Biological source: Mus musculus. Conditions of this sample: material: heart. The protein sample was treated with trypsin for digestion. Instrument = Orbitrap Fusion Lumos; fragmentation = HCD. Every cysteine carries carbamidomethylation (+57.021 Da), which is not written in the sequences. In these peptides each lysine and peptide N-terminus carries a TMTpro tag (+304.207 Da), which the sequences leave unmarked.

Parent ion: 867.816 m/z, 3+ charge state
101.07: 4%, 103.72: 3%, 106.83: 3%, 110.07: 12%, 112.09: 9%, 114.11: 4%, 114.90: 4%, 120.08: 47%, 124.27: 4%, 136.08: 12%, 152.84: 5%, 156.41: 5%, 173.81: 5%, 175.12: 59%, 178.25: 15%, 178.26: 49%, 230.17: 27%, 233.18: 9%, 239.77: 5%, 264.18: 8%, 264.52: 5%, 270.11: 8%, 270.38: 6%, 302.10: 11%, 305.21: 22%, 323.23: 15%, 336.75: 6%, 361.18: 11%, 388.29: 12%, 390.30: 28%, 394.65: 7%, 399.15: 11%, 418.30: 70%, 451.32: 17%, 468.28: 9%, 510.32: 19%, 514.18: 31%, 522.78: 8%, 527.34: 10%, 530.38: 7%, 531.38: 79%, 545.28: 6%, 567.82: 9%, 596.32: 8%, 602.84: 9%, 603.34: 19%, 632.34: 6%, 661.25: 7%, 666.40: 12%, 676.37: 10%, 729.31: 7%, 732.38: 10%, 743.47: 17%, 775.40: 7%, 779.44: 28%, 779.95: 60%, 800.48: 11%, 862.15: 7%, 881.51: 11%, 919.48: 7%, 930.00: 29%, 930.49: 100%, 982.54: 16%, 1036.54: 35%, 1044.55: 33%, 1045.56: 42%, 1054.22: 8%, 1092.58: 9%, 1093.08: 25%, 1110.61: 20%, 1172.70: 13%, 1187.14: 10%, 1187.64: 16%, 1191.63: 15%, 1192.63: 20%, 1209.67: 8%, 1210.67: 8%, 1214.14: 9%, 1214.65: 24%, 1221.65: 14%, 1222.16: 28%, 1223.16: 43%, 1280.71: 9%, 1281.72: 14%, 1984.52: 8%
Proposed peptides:
* ILPDGEDFLAVQTSQGVPVRR, probability 90%
Formula: C109[13C]7H190N30[15N]2O35
Calculated mass: 2600.4247 Da
Backbone bonds with an ion: 8 of 20
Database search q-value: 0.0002
Measured neutral mass: 2600.426 Da
Order not shown by the fragments: P3-D4, E6-D7, L9-V17, P18-R20
Peaks accounted for: 175.12 y1 | 527.34 y4 | 264.18 y4^2 | 779.44 y14^2 | 930.00 y17^2 | 1092.58 y20^2 | 418.30 b1 | 531.38 b2 | 743.47 b4 | 800.48 b5 | 1044.55 b7 | 1191.63 b8 | 510.32 y4-NH3 | 666.40 y6-NH3 | 881.51 y8-NH3 | 982.54 y9-NH3 | 1110.61 y10-NH3 | 1209.67 y11-NH3 | 1280.71 y12-NH3 | 390.30 a1 | 862.15 p-NH3^3 | 270.11 int(PDG) | 302.10 int(DGE) | 399.15 int(PDGE) | 514.18 int(PDGED) | 661.25 int(PDGEDF) | 101.07 imm. Q | 112.09 imm. R-NH3 | 120.08 imm. F | 305.21 cleaved tag | 1045.56 b7+i | 1192.63 b8+i | 1210.67 y11-NH3+i